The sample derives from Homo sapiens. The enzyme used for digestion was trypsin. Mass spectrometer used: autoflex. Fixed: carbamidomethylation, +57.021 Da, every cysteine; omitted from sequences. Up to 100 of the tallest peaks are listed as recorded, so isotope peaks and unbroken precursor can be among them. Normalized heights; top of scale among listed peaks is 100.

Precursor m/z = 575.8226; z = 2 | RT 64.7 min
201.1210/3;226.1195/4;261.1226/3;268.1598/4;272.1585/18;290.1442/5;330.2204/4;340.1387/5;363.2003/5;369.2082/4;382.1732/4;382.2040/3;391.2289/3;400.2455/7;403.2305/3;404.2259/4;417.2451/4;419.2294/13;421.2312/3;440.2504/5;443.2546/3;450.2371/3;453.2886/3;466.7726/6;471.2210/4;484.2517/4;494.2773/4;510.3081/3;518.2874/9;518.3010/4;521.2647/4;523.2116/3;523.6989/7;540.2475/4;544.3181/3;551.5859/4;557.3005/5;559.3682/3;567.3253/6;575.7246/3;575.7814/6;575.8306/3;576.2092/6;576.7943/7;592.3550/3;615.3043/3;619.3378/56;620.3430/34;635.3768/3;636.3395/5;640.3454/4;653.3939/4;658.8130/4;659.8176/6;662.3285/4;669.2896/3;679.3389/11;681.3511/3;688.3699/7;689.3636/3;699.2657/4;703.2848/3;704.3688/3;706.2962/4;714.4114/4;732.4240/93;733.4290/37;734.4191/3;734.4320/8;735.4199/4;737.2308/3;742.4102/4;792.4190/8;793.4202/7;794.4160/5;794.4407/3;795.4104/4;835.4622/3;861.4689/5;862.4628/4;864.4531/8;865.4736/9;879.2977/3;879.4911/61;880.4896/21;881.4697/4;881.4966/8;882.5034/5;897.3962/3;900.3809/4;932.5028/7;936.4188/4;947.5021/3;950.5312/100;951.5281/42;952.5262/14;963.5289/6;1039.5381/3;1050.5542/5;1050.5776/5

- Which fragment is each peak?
  y3 +LER = 417.25 | y4 +T = 518.29 | y5 +T = 619.34 | y6 +L = 732.42 | y7 +F = 879.49 | y7²⁺ = 440.25 | y8 +A = 950.53 | b2 +SI = 201.12 | b3 +A = 272.16 | b4 +F = 419.23 | b7 +LTT = 734.42 | y6-H2O = 714.41 | y7-H2O = 861.47 | y8-H2O = 932.50 | precursor²⁺ = 575.83 | y5 13C = 620.34 | y6 13C = 733.43 | y6 13C2 = 734.43 | y7 13C = 880.49 | y7 13C2 = 881.50 | y7 13C3 = 882.50 | y8 13C = 951.53 | y8 13C2 = 952.53

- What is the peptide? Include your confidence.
  SIAFLTTLER [very strong]

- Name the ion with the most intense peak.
  That's y8 at m/z 950.5312, in other words the last 8 residues (AFLTTLER), charge 1+.